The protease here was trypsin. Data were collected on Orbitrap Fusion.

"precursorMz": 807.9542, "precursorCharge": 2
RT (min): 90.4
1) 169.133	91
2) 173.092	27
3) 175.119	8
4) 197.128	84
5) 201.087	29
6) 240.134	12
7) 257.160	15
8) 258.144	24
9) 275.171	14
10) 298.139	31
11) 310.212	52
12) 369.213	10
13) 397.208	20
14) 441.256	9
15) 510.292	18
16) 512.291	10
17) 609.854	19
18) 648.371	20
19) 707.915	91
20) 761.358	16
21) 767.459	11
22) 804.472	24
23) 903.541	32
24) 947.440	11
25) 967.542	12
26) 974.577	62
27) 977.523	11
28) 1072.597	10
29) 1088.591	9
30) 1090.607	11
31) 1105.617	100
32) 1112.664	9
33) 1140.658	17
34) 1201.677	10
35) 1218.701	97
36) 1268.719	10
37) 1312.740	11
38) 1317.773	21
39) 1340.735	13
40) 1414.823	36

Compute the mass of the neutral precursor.
Using (m/z − 1.00728) × 2, the mass is 1613.894 Da.

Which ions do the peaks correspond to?
1105.62 → y9
1218.70 → y10
707.92 → y12++
169.13 → int PV-CO
197.13 → int PV
974.58 → y8
310.21 → int PVL
1414.82 → y12
903.54 → y7
298.14 → b3
201.09 → b2
173.09 → a2
258.14 → y2-NH3
804.47 → y6
1317.77 → y11
648.37 → y5
397.21 → b4
609.85 → y10++
510.29 → b5
257.16 → y2-H2O
275.17 → y2
1340.74 → b12
967.54 → b9
1312.74 → a12
512.29 → int PVLMA
369.21 → a4
1201.68 → y10-NH3
441.26 → int PVLM
1088.59 → y9-NH3

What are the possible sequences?
- AEPVLMAVRPYIQK (confidence 0.99)